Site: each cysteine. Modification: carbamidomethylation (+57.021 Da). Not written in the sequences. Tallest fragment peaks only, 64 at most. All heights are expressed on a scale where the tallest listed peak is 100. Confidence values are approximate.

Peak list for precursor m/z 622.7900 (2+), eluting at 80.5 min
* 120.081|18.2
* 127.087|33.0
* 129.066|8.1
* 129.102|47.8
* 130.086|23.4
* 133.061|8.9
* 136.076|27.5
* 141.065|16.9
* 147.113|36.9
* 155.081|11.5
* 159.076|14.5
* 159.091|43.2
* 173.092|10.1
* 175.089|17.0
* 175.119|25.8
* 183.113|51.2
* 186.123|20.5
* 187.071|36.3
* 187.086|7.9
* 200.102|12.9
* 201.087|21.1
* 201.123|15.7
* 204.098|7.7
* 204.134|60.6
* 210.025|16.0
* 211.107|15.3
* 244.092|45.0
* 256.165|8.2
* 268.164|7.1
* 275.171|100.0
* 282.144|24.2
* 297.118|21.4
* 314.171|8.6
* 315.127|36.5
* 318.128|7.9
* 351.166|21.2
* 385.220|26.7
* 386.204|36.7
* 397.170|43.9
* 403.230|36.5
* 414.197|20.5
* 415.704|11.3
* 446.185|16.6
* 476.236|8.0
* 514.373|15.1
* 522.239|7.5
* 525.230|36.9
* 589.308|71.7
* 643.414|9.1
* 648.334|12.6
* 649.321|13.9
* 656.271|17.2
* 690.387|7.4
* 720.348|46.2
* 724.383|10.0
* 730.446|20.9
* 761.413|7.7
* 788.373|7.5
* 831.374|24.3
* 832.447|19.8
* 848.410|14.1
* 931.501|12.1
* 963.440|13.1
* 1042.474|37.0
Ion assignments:
ion	m/z
internal AG	129.066
y1-H2O	129.102
y1-NH3	130.086
y1	147.113
internal AD-CO	159.076
imm W	159.091
a2	183.113
y2-H2O	186.123
internal AD	187.071
internal QA	200.102
y2	204.134
b2	211.107
internal DQ	244.092
y3	275.171
b3	282.144
internal ADQ	315.127
internal MW	318.128
y4-H2O	385.220
y4-NH3	386.204
b4	397.170
y4	403.230
internal VADQ	414.197
internal QMW	446.185
b5	525.230
y5	589.308
b6	656.271
y6	720.348
y7-NH3	831.374
y7	848.410
y8	963.440
Interpretation: [-17.0265]-QVADQMWQAGK
Confidence: firm, 99%
Modified residues: cyclisation to pyroglutamate on the N-terminus
Precursor error: -0.1 ppm
Matched intensity: 66%
Bonds covered: 9 of 10
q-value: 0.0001
Protein match: Protein YIPF3 (YIPF3, Q9GZM5)
Neutral mass: 1243.565 Da
Order not shown by the fragments: Q1-V2

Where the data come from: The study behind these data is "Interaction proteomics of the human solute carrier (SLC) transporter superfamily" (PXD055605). The specimen is from Homo sapiens. Digested with trypsin. Measured on Q Exactive (HCD).